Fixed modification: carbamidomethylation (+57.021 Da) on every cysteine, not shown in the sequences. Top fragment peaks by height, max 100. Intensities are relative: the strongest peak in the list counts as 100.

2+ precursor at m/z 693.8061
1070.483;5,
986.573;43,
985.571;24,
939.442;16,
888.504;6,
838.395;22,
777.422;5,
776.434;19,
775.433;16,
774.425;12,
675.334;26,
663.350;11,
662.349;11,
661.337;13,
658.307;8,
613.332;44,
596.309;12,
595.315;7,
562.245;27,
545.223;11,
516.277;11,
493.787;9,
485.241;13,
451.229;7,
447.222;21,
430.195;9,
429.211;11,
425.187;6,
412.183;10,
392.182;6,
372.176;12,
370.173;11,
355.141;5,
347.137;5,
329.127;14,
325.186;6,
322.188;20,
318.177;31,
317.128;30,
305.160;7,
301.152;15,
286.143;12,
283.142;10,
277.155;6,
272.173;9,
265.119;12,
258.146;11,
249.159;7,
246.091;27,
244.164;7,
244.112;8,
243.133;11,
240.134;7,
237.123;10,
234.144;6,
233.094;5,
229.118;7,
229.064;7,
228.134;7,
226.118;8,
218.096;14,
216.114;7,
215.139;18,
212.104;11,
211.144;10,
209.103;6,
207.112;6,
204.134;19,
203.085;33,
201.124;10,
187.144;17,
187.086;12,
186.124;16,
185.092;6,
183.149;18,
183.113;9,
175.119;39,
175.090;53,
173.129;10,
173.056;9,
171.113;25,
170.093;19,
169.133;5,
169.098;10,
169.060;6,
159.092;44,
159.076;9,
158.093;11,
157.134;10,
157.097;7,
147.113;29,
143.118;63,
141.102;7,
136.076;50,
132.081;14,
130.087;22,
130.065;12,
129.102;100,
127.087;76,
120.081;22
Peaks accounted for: {"129.102": "y1-18", "130.087": "y1-17", "136.076": "imm. Y", "147.113": "y1", "175.090": "a2", "186.124": "y2-18", "203.085": "b2", "204.134": "y2", "301.152": "y3-17", "317.128": "b3", "318.177": "y3", "329.127": "internal-NMT-18", "347.137": "internal-NMT", "392.182": "internal-YLD", "429.211": "y4-18", "430.195": "y4-17", "447.222": "y4", "545.223": "y5-17", "562.245": "y5", "658.307": "y6-17", "675.334": "y6", "838.395": "y7", "939.442": "y8", "1070.483": "y9"}
Leading candidate: AMNMTYLDENGK (99%)
Monoisotopic mass: 1385.5955 Da; Share of listed intensity explained: 35%; Cleavages seen: 10 of 11; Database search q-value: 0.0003; Protein's organism: Treponema denticola; Precursor neutral mass: 1385.598 Da; Residues the ladder does not order: A1-M2

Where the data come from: The sample under study is from Treponema denticola ATCC 35405. Sample conditions: strain: ATCC 35405. For digestion, trypsin was used. These are HCD spectra acquired on Q Exactive.